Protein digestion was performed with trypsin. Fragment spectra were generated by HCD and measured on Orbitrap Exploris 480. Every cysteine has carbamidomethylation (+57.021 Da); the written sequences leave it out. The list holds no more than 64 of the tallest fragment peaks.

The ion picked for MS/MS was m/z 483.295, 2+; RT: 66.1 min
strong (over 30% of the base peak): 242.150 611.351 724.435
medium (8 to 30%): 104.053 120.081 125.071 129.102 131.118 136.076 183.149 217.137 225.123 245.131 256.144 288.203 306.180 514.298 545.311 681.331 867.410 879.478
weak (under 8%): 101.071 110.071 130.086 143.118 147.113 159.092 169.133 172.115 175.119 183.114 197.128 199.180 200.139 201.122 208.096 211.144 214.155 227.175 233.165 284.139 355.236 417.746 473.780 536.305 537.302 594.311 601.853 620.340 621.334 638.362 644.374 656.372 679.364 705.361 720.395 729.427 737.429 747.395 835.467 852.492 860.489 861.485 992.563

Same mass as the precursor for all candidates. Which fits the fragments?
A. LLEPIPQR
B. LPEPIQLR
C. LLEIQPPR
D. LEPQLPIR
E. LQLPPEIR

E, i.e. LQLPPEIR. Match counts for b and y ions: 3 for A, 4 for B, 3 for C, 3 for D and 9 for E.

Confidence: secure, 99%
Assigned peaks: y1 175.119, y2 288.203, y4 514.298, y5 611.351, y5++ 306.180, y6 724.435, y7 852.492, b2 242.150, b3 355.236, y7-NH3 835.467, y7-H2O++ 417.746, b2-NH3 225.123, a2 214.155, internal-LP-CO 183.149, internal-LP 211.144, Q immonium 101.071